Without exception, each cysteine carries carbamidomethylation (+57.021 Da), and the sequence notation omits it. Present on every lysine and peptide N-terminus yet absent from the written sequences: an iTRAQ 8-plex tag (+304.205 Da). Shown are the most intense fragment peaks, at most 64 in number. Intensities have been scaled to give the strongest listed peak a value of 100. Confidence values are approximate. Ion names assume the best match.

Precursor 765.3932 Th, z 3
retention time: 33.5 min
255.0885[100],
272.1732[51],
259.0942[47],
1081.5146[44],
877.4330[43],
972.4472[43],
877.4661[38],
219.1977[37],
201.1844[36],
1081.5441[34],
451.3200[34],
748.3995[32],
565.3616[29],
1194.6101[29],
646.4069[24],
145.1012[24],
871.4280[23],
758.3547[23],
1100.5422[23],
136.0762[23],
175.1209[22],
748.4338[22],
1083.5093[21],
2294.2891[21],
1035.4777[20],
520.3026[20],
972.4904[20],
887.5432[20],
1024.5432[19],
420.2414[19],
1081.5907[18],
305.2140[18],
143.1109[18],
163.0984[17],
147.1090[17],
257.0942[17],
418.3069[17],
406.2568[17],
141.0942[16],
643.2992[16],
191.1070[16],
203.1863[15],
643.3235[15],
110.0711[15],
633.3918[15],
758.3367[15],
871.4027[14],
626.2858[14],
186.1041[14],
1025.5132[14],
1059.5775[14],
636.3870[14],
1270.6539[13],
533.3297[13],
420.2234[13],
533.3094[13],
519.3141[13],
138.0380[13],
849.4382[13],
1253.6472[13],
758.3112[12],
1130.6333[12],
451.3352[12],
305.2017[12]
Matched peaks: 175.12 y1 +R, 272.17 y2 +P, 643.32 y5 +QNE, 758.34 y6 +D, 871.43 y7 +L, 972.49 y8 +T, 1100.54 y9 +Q, 1270.65 y11 +GL, 406.26 b1 +T, 520.30 b3 +GG, 633.39 b4 +L, 748.40 b5 +D, 877.47 b6 +E, 1024.54 b7 +F, 1081.54 b8 +G, 1194.61 b9 +L, 626.29 y5-NH3, 1083.51 y9-NH3, 305.21 whole tag
Candidate: TGGLDEFGLQTLDQNEPR (0.99)
Modifications: only the fixed ones
Monoisotopic mass: 2293.1493 Da
Precursor mass error: +3.7 ppm
Backbone bonds with an ion: 14 of 17
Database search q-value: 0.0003

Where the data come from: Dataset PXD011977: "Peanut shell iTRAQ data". organism=Arachis hypogaea. Protease used: trypsin. The mass spectrometer was TripleTOF 5600.